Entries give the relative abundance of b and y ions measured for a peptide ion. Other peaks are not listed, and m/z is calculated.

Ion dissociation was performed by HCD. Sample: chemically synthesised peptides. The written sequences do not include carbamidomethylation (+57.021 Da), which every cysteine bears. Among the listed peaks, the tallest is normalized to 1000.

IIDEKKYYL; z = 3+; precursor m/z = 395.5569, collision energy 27
[
132.102 [351] = y1;
227.175 [126] = b2;
295.165 [143] = y2;
342.202 [83] = b3;
357.713 [51] = y5++;
422.234 [268] = y6++;
471.245 [100] = b4;
479.748 [808] = y7++;
527.284 [70] = b8++;
536.290 [1000] = y8++;
586.324 [129] = y4;
714.419 [197] = y5;
843.461 [178] = y6;
958.488 [335] = y7
]

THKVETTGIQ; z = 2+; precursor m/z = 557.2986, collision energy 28
[
147.076 [1000] = y1;
239.114 [209] = b2;
260.160 [108] = y2;
317.182 [38] = y3;
367.209 [53] = b3;
399.211 [12] = b7++;
418.230 [34] = y4;
427.722 [100] = b8++;
466.277 [76] = b4;
484.264 [158] = b9++;
506.775 [42] = y9++;
519.277 [35] = y5;
595.320 [108] = b5;
648.320 [10] = y6;
696.367 [48] = b6;
747.388 [18] = y7;
797.415 [69] = b7;
854.437 [299] = b8;
875.483 [153] = y8;
967.521 [442] = b9
]

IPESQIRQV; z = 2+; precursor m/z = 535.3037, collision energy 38
[
118.086 [12] = y1;
211.144 [60] = b2;
246.145 [15] = y2;
340.187 [12] = b3;
402.246 [114] = y3;
478.762 [259] = y8++;
515.330 [125] = y4;
555.277 [28] = b5;
643.389 [119] = y5;
730.421 [1000] = y6;
859.463 [823] = y7;
956.516 [488] = y8
]

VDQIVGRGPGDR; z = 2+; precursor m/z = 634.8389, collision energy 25
[
175.119 [221] = y1;
215.103 [9] = b2;
329.175 [18] = y6++;
343.161 [43] = b3;
444.220 [21] = y4;
456.245 [26] = b4;
463.762 [8] = y9++;
501.242 [43] = y5;
527.791 [1000] = y10++;
555.314 [13] = b5;
585.305 [12] = y11++;
612.335 [6] = b6;
714.364 [11] = y7;
768.436 [32] = b7;
825.458 [14] = b8;
1094.559 [173] = b11
]

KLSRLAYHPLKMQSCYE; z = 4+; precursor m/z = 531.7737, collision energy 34
[
148.060 [1000] = y1;
200.139 [8] = b5+++;
242.186 [17] = b2;
311.124 [406] = y2;
323.859 [30] = b8+++;
335.224 [10] = b6++;
393.905 [23] = b10+++;
416.756 [44] = b7++;
436.603 [10] = b11+++;
480.283 [37] = b12+++;
485.285 [932] = b8++;
522.969 [46] = b13+++;
533.811 [65] = b9++;
551.980 [172] = b14+++;
578.262 [25] = y9++;
590.353 [229] = b10++;
605.324 [84] = b15+++;
654.401 [72] = b11++;
669.441 [25] = b6;
719.921 [65] = b12++;
783.951 [94] = b13++;
827.466 [48] = b14++;
832.504 [124] = b7;
907.482 [35] = b15++;
945.380 [19] = y7;
969.563 [231] = b8;
1179.700 [25] = b10
]

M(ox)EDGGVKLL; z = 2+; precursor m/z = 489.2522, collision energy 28
[
132.102 [478] = y1;
245.186 [542] = y2;
277.085 [554] = b2;
367.163 [80] = b7++;
373.281 [445] = y3;
392.112 [252] = b3;
423.705 [407] = b8++;
449.134 [77] = b4;
472.349 [79] = y4;
506.155 [98] = b5;
529.371 [103] = y5;
586.392 [406] = y6;
605.224 [539] = b6;
701.419 [1000] = y7;
733.319 [322] = b7;
830.462 [254] = y8;
846.403 [302] = b8
]

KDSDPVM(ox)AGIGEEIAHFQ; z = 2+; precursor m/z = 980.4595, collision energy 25
[
147.076 [100] = y1;
244.129 [83] = b2;
294.145 [128] = y2;
331.161 [36] = b3;
431.204 [364] = y3;
446.188 [979] = b4;
502.241 [216] = y4;
615.325 [183] = y5;
642.309 [137] = b6;
673.301 [49] = b13++;
744.367 [73] = y6;
757.869 [191] = y14++;
765.361 [36] = b15++;
789.345 [114] = b7;
815.383 [38] = y15++;
833.891 [743] = b16++;
858.898 [64] = y16++;
860.382 [151] = b8;
907.425 [1000] = b17++;
916.412 [129] = y17++;
930.432 [300] = y8;
1030.487 [143] = b10;
1043.516 [33] = y9;
1100.537 [179] = y10;
1171.574 [147] = y11;
1216.551 [50] = b12;
1318.610 [82] = y12;
1458.678 [69] = b14;
1514.731 [212] = y14;
1529.715 [90] = b15
]

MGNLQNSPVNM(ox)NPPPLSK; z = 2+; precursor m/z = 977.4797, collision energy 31
[
147.113 [77] = y1;
234.145 [78] = y2;
303.112 [305] = b3;
416.196 [77] = b4;
444.282 [157] = y4;
541.334 [287] = y5;
544.255 [88] = b5;
638.387 [1000] = y6;
745.330 [75] = b7;
1209.630 [232] = y11;
1296.662 [162] = y12;
1410.705 [135] = y13
]

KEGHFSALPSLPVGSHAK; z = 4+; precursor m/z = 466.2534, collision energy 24
[
147.113 [12] = y1;
218.150 [10] = y2;
250.135 [3] = y5++;
299.171 [2] = y9+++;
300.150 [3] = b5++;
323.171 [4] = b9+++;
331.522 [8] = y10+++;
343.666 [11] = b6++;
348.195 [1000] = y7++;
352.182 [12] = b10+++;
355.209 [6] = y3;
369.217 [2] = y11+++;
379.185 [15] = b7++;
389.877 [4] = b11+++;
404.737 [21] = y8++;
422.228 [24] = b12+++;
435.727 [137] = b8++;
442.241 [13] = y4;
452.225 [23] = b4;
455.250 [4] = b13+++;
470.930 [4] = y14+++;
484.253 [67] = b9++;
496.780 [45] = y10++;
499.262 [212] = y5;
503.268 [1] = b15+++;
527.769 [463] = b10++;
548.955 [2] = b16+++;
553.322 [5] = y11++;
572.634 [1] = b17+++;
578.637 [3] = y17+++;
584.311 [246] = b11++;
588.840 [4] = y12++;
598.331 [114] = y6;
632.356 [2] = y13++;
632.838 [5] = b12++;
686.326 [2] = b6;
695.383 [311] = y7;
757.363 [12] = b7;
808.468 [2] = y8;
870.447 [72] = b8;
895.500 [2] = y9;
992.552 [2] = y10;
1054.532 [23] = b10;
1167.616 [2] = b11
]

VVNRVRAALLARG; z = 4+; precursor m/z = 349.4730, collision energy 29
[
199.144 [52] = b2;
303.178 [156] = y3;
362.732 [26] = b6++;
398.251 [26] = b7++;
399.583 [223] = y11+++;
414.264 [18] = y8++;
416.262 [87] = y4;
432.605 [1000] = y12+++;
433.770 [128] = b8++;
490.312 [80] = b9++;
529.346 [20] = y5;
541.849 [21] = y10++;
600.383 [37] = y6
]

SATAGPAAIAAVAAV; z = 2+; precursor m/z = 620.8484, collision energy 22
[
118.086 [254] = y1;
159.076 [101] = b2;
189.123 [1000] = y2;
260.124 [270] = b3;
260.160 [517] = y3;
331.161 [308] = b4;
359.229 [139] = y4;
388.183 [328] = b5;
430.266 [86] = y5;
501.303 [217] = y6;
556.273 [85] = b7;
614.387 [160] = y7;
627.310 [281] = b8;
740.394 [245] = b9;
811.431 [135] = b10;
853.514 [110] = y10;
882.468 [405] = b11;
910.536 [125] = y11;
981.536 [468] = b12;
1052.573 [456] = b13;
1123.611 [157] = b14
]

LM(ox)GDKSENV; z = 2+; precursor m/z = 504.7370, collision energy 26
[
118.086 [96] = y1;
232.129 [120] = y2;
261.127 [191] = b2;
318.148 [19] = b3;
361.172 [8] = y3;
389.176 [34] = b7++;
433.175 [40] = b4;
446.197 [224] = b8++;
448.195 [179] = y8++;
448.204 [179] = y4;
561.270 [19] = b5;
576.299 [32] = y5;
648.302 [20] = b6;
691.326 [30] = y6;
748.347 [1000] = y7;
777.345 [177] = b7;
891.388 [171] = b8;
895.383 [264] = y8
]

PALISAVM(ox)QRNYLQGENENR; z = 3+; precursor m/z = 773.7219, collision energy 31
[
169.097 [982] = b2;
175.119 [57] = y1;
282.181 [950] = b3;
289.162 [115] = y2;
395.265 [115] = b4;
418.204 [10] = y3;
482.297 [35] = b5;
532.247 [67] = y4;
553.334 [10] = b6;
599.324 [12] = b11++;
661.290 [17] = y5;
680.856 [15] = b12++;
696.834 [18] = y11++;
718.311 [123] = y6;
760.864 [71] = y12++;
834.381 [79] = y13++;
846.370 [124] = y7;
883.916 [147] = y14++;
919.434 [203] = y15++;
959.454 [52] = y8;
962.950 [1000] = y16++;
1019.492 [463] = y17++;
1076.034 [321] = y18++;
1111.553 [173] = y19++;
1122.517 [19] = y9;
1236.560 [39] = y10
]

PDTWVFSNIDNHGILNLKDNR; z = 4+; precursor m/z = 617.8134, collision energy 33
[
175.119 [210] = y1;
213.087 [998] = b2;
289.162 [810] = y2;
314.135 [705] = b3;
323.188 [58] = y5++;
380.209 [55] = y6++;
393.891 [48] = y10+++;
404.189 [385] = y3;
436.751 [79] = y7++;
500.214 [336] = b4;
521.804 [242] = y9++;
532.284 [393] = y4;
545.957 [48] = y14+++;
574.968 [149] = y15+++;
590.333 [237] = y10++;
599.282 [316] = b5;
623.990 [187] = y16+++;
645.368 [277] = y5;
647.355 [349] = y11++;
704.868 [741] = y12++;
759.411 [472] = y6;
761.410 [272] = y13++;
818.432 [606] = y14++;
861.948 [1000] = y15++;
872.495 [337] = y7;
935.482 [941] = y16++;
985.016 [437] = y17++;
1042.600 [505] = y9;
1179.659 [47] = y10;
1293.702 [64] = y11
]